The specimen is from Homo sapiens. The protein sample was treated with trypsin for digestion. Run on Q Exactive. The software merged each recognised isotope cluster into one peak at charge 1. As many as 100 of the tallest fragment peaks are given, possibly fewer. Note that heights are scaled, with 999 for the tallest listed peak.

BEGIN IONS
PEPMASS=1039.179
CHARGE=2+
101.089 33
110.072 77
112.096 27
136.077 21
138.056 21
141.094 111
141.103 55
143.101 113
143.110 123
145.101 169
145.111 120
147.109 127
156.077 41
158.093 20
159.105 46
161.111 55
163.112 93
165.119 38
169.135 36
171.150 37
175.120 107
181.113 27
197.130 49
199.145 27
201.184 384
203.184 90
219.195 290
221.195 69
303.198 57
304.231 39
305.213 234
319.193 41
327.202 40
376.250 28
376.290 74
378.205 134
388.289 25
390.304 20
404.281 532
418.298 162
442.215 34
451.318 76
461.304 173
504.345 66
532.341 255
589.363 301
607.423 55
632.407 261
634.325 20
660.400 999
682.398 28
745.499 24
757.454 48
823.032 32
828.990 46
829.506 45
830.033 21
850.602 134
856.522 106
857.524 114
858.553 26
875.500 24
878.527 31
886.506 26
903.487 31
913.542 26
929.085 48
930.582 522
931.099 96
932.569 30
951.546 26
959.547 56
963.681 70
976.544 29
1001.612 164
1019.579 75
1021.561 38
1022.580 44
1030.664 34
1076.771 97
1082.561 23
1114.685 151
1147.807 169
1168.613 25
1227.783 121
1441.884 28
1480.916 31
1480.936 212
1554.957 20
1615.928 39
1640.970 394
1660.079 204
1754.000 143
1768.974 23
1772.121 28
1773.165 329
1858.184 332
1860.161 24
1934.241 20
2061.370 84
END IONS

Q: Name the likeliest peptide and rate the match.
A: (itraq8)-IK(itraq8)IIAPPERK(itraq8) - very strong

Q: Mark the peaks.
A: 451.318: y1 | 607.423: y2 | 930.582: y5 | 1001.612: y6 | 1114.685: y7 | 1227.783: y8 | 1660.079: y9 | 418.298: b1 | 850.602: b2 | 963.681: b3 | 1076.771: b4 | 1147.807: b5 | 913.542: y5-NH3 | 390.304: a1 | 1030.664: prec-NH3(2+) | 305.213: intact tag

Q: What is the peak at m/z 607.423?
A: The ion y2 gives the peak at m/z 607.423; it corresponds to the last 2 residues (RK), charge 1+.

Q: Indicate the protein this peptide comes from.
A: Actin, cytoplasmic 2 (ACTG1, P63261), residues 327 to 336 (shared; other genes: 6).